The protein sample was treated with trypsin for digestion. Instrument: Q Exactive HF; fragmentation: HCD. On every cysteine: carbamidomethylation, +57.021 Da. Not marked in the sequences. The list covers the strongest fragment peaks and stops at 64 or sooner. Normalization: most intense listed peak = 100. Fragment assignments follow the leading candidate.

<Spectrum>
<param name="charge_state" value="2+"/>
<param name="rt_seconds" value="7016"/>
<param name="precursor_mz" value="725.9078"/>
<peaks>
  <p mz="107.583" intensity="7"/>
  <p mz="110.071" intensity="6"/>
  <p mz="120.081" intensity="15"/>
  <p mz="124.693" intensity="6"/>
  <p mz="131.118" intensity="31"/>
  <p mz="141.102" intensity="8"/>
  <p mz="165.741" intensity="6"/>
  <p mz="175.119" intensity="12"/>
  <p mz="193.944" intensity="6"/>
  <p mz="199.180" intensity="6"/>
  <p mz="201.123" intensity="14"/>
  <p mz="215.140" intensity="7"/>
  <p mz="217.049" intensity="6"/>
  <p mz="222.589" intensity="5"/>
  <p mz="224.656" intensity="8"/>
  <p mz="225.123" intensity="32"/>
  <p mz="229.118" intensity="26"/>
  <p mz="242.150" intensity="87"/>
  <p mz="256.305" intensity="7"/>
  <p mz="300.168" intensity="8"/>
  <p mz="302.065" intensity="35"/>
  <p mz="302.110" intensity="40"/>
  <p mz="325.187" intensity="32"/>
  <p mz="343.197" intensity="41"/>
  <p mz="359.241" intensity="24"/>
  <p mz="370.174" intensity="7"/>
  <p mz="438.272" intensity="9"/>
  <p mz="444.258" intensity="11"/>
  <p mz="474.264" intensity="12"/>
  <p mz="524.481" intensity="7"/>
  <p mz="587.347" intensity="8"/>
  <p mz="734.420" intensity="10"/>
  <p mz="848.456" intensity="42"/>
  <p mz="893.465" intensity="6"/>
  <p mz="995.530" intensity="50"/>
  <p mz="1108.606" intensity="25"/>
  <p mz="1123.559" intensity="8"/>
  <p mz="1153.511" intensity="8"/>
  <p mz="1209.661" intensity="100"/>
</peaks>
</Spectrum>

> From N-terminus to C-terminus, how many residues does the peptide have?
Length: 12 residues.

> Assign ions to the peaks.
175.119: y1, 359.241: y3, 474.264: y4, 587.347: y5, 734.420: y6, 848.456: y7, 995.530: y8, 1108.606: y9, 1209.661: y10, 242.150: b2, 343.197: b3, 225.123: b2-NH3, 325.187: b3-H2O, 438.272: b4-H2O, 201.123: int ID-CO, 215.140: int TL, 229.118: int ID, 120.081: F immonium

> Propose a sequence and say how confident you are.
LQTLFNFIDIAR
Confidence: 0.99